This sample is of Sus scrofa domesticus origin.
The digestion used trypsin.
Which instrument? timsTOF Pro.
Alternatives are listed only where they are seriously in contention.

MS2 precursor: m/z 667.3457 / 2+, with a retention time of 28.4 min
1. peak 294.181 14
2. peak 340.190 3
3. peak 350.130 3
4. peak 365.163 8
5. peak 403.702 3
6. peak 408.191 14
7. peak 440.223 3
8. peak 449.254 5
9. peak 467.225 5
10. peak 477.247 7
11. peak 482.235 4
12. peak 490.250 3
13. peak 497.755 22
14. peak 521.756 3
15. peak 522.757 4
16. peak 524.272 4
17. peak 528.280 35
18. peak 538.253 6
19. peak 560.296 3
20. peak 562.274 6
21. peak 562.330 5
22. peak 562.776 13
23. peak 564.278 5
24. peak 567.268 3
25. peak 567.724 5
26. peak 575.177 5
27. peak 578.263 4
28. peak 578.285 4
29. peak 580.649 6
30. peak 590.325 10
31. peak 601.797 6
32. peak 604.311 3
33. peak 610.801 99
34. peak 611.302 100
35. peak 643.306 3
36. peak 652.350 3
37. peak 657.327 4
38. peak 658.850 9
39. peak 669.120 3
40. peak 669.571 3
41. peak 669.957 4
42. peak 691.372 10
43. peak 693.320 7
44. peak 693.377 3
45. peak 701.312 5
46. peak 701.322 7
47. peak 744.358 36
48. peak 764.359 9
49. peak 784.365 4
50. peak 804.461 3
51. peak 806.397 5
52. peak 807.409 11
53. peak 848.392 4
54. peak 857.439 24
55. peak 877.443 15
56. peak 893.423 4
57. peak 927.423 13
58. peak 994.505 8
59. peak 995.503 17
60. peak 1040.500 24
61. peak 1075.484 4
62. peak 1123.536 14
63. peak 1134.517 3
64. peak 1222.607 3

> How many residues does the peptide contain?
The peptide is 11 residues long.

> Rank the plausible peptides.
IPEHLTDAYFK
Confidence: very high, 99%

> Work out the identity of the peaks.
y2 = 294.18, y4 = 528.28, y5 = 643.31, y6 = 744.36, y7 = 857.44, y8 = 994.51, y8 2+ = 497.76, y9 = 1123.54, y9 2+ = 562.27, y10 2+ = 610.80, b3 = 340.19, b4 = 477.25, b5 = 590.33, b6 = 691.37, b7 = 806.40, b7 2+ = 403.70, b8 = 877.44, b9 = 1040.50, y3-NH3 = 440.22, y10-H2O 2+ = 601.80, a5 = 562.33, internal HLTD = 467.23, internal PEHLTD = 693.32, y10 2+ isotope = 611.30